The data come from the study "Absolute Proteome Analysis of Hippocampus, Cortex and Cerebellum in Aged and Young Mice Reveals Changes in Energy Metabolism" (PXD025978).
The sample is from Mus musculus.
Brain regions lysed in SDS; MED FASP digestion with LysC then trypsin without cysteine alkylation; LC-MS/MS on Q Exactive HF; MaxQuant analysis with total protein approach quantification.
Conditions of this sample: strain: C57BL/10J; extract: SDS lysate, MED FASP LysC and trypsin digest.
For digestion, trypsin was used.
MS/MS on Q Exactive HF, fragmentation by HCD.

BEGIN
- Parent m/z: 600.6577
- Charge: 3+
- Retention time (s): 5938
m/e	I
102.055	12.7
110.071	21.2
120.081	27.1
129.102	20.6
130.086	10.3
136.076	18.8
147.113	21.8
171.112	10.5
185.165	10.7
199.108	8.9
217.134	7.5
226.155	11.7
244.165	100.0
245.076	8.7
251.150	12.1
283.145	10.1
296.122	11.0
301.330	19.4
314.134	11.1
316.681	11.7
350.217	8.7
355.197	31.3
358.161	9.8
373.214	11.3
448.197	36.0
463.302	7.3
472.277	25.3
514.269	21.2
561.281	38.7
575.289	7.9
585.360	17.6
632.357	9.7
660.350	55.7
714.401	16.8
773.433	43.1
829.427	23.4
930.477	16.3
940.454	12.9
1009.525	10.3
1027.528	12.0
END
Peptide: YFHLVLPTDELVEPK [99%]
Theoretical neutral mass: 1798.9505 Da
Organism: Mus musculus
Order not fixed by the main ion series: Y1-H3, V12-E13
Fragment assignments: y1 (147.113) | y2 (244.165) | y4 (472.277) | y5 (585.360) | y6 (714.401) | y7 (829.427) | y8 (930.477) | y9 (1027.528) | y9++ (514.269) | b3 (448.197) | b4 (561.281) | b5 (660.350) | b6 (773.433) | y1-H2O (129.102) | y1-NH3 (130.086) | y2-H2O (226.155) | y3-H2O (355.197) | y9-H2O (1009.525) | a2 (283.145) | a5 (632.357) | internal PT-CO (171.112) | internal PT (199.108) | internal DE (245.076) | internal HL (251.150) | internal PTD-H2O (296.122) | internal PTD (314.134) | internal HLV (350.217) | internal DEL (358.161) | internal HLVL (463.302) | imm E (102.055) | imm H (110.071) | imm F (120.081) | imm Y (136.076)